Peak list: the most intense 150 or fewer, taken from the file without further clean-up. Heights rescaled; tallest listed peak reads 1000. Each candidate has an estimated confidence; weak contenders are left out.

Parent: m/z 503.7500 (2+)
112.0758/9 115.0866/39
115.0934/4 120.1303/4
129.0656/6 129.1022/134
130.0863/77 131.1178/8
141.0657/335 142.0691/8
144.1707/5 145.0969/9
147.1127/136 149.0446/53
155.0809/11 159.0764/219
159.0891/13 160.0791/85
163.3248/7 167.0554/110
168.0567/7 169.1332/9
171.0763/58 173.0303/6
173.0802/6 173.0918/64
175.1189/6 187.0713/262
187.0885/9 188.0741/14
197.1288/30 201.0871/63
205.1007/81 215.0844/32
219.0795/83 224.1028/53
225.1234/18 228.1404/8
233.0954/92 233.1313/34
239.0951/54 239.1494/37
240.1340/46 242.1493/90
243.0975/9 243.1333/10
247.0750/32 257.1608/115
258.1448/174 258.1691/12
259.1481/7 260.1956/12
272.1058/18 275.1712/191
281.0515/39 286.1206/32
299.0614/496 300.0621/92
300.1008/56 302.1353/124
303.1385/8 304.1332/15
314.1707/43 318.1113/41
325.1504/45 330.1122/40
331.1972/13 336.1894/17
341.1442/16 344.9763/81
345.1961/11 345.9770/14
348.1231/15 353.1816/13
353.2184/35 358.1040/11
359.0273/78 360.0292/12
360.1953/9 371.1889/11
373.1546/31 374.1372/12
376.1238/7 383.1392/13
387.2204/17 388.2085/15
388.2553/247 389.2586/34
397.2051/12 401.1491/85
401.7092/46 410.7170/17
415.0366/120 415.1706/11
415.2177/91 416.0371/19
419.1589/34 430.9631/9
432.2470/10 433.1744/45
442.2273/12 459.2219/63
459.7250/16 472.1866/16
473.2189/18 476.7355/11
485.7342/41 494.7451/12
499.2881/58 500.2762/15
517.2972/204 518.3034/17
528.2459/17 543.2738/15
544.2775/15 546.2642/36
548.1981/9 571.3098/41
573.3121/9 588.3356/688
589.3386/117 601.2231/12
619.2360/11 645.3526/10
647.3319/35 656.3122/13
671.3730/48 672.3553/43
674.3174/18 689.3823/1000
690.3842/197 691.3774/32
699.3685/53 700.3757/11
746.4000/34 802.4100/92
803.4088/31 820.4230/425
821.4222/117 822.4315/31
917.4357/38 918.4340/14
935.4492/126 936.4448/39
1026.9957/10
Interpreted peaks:
  147.1127 y1 +K
  275.1712 y2 +Q
  388.2553 y3 +L
  517.2972 y4 +E
  588.3356 y5 +A
  689.3823 y6 +T
  345.1961 y6++
  820.4230 y7 +M
  410.7170 y7++
  935.4492 y8 +D
  187.0713 b2 +AD
  318.1113 b3 +M
  419.1589 b4 +T
  619.2360 b6 +AE
  129.1022 y1-H2O
  130.0863 y1-NH3
  257.1608 y2-H2O
  258.1448 y2-NH3
  499.2881 y4-H2O
  500.2762 y4-NH3
  571.3098 y5-NH3
  671.3730 y6-H2O
  672.3553 y6-NH3
  336.1894 y6-H2O++
  802.4100 y7-H2O
  401.7092 y7-H2O++
  917.4357 y8-H2O
  459.2219 y8-H2O++
  300.1008 b3-H2O
  401.1491 b4-H2O
  472.1866 b5-H2O
  601.2231 b6-H2O
  159.0764 a2
  494.7451 precursor-H2O++
  145.0969 int. TA-CO
  155.0809 int. TA-H2O
  173.0918 int. TA
  201.0871 int. AE
  205.1007 int. MT-CO
  215.0844 int. MT-H2O
  219.0795 int. DM-CO
  225.1234 int. EL-H2O
  233.0954 int. MT
  242.1493 int. LQ
  243.1333 int. EL
  247.0750 int. DM
  286.1206 int. MTA-H2O
  302.1353 int. TAE
  304.1332 int. MTA
  314.1707 int. AEL
  330.1122 int. DMT-H2O
  348.1231 int. DMT
  415.2177 int. TAEL
  433.1744 int. MTAE
  442.2273 int. AELQ
  188.0741 b2 M+1
  259.1481 y2-NH3 M+1
  303.1385 int. TAE M+1
  389.2586 y3 M+1
  459.7250 y8-H2O++ M+1
  518.3034 y4 M+1
  589.3386 y5 M+1
  690.3842 y6 M+1
  803.4088 y7-H2O M+1
  821.4222 y7 M+1
  822.4315 y7 M+2
  918.4340 y8-H2O M+1
  936.4448 y8 M+1
Assignment: ADMTAELQK (prob. 99%)
PTMs: none
Molecular formula: C41H71N11O16S
Calculated monoisotopic mass: 1005.4801 Da
Mass error: +5.3 ppm
Intensity explained: 70%
Bond coverage: 8 of 8
Stretches of unproven order: none

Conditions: Sample source (organism): Homo sapiens. Fragmentation technique: HCD.